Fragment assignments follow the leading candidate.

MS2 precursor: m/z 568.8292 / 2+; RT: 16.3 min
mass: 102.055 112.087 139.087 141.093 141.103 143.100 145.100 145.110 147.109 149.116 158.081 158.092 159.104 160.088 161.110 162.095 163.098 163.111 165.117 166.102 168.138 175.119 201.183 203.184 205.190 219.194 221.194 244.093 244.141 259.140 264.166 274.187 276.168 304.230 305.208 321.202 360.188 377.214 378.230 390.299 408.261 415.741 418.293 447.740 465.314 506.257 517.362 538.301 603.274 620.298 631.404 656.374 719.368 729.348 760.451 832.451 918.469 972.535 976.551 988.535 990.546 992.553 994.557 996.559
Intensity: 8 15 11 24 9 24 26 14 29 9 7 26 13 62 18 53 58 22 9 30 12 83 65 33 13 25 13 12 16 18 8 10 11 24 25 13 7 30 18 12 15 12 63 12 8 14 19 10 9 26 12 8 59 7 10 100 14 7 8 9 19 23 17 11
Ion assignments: 175.119 = y1; 276.168 = y2; 377.214 = y3; 506.257 = y4; 620.298 = y5; 719.368 = y6; 360.188 = y6^2; 418.293 = b1; 517.362 = b2; 631.404 = b3; 760.451 = b4; 158.092 = y1-NH3; 259.140 = y2-NH3; 603.274 = y5-NH3; 390.299 = a1; 102.055 = imm. E; 112.087 = imm. R-NH3
Plausible peptides:
1. (itraq8)-IVNETTR (confidence 0.99)
Modified residues: an iTRAQ 8-plex tag on the N-terminus
Theoretical neutral mass: 1135.6504 Da
Precursor error: -5.8 ppm
Intensity explained: 30%
Bonds covered: 6 of 6
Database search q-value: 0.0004
From protein: Cell shape-determining protein MreB (mreB, B0JQ05)
Organism: Microcystis aeruginosa
Observed mass: 1135.644 Da

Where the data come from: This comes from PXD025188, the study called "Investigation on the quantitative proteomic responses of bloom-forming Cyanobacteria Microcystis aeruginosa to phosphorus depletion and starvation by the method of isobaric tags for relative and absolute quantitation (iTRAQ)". The origin of the sample is Microcystis aeruginosa. The sample: strain: FACHB-905; material: cells; medium: BG-11 with varied phosphorus; time: 7 days; mixed conditions: phosphorus 5.4 mg/L (2 replicates), 0.054 mg/L (3 replicates), 0 mg/L (3 replicates); fraction: SCX fraction 5. The peptides come from proteins digested with trypsin. Spectra were acquired by HCD fragmentation; the instrument was Q Exactive HF.